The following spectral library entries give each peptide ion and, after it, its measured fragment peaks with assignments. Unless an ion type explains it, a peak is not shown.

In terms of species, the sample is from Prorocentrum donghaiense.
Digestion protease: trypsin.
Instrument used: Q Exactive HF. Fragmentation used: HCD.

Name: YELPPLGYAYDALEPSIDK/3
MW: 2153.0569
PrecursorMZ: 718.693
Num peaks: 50
102.06 2 imm E
129.10 3 y1-H2O+
130.09 1 y1-NH3+
136.08 100 imm Y
147.11 7 y1+
157.13 2 internal AL-CO
167.08 3 internal PS-H2O
173.13 2 internal SI-CO
183.15 3 internal LP-CO
185.09 5 internal PS
185.13 3 internal AL
193.10 4 internal GY-CO
201.12 1 internal SI
207.11 6 internal YA-CO
211.14 2 internal LP
215.14 2 internal EL-CO
221.09 3 internal GY
235.11 3 internal YA
243.13 4 internal EL
244.13 1 y2-H2O+
251.10 1 internal YD-CO
262.14 10 y2+
265.12 16 a2+
279.10 7 internal YD
280.16 3 internal PSI-H2O
292.13 2 internal GYA
293.11 28 b2+
298.18 2 internal PSI
308.20 8 internal LPP
350.13 7 internal AYD
365.22 4 internal PPLG
375.22 4 y3+
406.20 3 b3+
413.20 10 internal PSID
462.26 4 y4+
503.25 1 b4+
528.28 4 internal PPLGY
541.30 3 y5-H2O+
559.31 42 y5+
599.32 6 internal PPLGYA
670.34 10 y6-H2O+
688.35 8 y6+
742.41 2 a7+
770.41 14 b7+
801.43 8 y7+
872.47 8 y8+
933.46 5 b8+
987.49 8 y9+
1004.51 5 b9+
1150.56 4 y10+
Reliability: 99%